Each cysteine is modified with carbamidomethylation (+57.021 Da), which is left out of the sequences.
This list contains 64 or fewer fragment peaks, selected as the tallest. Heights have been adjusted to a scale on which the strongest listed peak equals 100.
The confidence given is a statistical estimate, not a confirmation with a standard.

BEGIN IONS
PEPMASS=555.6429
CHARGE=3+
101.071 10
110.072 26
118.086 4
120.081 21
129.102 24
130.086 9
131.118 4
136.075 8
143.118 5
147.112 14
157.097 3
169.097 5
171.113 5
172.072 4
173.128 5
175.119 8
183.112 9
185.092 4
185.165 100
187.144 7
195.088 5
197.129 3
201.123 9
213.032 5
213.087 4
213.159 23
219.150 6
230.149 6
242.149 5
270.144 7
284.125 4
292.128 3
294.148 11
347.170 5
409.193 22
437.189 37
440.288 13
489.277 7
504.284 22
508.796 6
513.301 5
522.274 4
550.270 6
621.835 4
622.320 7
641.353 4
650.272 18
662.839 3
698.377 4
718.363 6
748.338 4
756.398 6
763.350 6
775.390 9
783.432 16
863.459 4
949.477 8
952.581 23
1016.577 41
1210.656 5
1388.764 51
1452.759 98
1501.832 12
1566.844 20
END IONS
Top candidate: VLGNAGHPSSLKPIM[+15.9949]K (99%)
Calculated monoisotopic mass: 1663.9080 Da; Matched intensity: 66%; Protein: Vitellogenin 2 (vtg2, Q1MTC4); Taxon: Danio rerio; Neutral mass: 1663.907 Da; Residues whose order the peaks leave open: G6-H7, P8-K12, P13-I14
Peak assignments: 147.112 y1, 294.148 y2, 504.284 y4, 1016.577 y9, 508.796 y9++, 1210.656 y11, 641.353 y12++, 698.377 y13++, 1452.759 y14, 783.432 y15++, 213.159 b2, 129.102 y1-H2O, 130.086 y1-NH3, 230.149 y2-CH4SO, 440.288 y4-CH4SO, 952.581 y9-CH4SO, 1388.764 y14-CH4SO, 718.363 y14-NH3++, 185.165 a2, 143.118 internal LG-CO, 157.097 internal PS-CO, 171.113 internal LG, 172.072 internal GN, 173.128 internal SL-CO, 183.112 internal SL-H2O, 185.092 internal PS, 195.088 internal GH, 201.123 internal SL, 513.301 internal PSSLK, 110.072 immonium H

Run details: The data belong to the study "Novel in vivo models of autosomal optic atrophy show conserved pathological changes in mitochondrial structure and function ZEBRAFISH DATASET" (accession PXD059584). Sample source (organism): Danio rerio. Conditions of this sample: material: larval heads. The protease used was trypsin. Recorded on Q Exactive. Charge deconvolution was applied to those fragments whose charge was readable.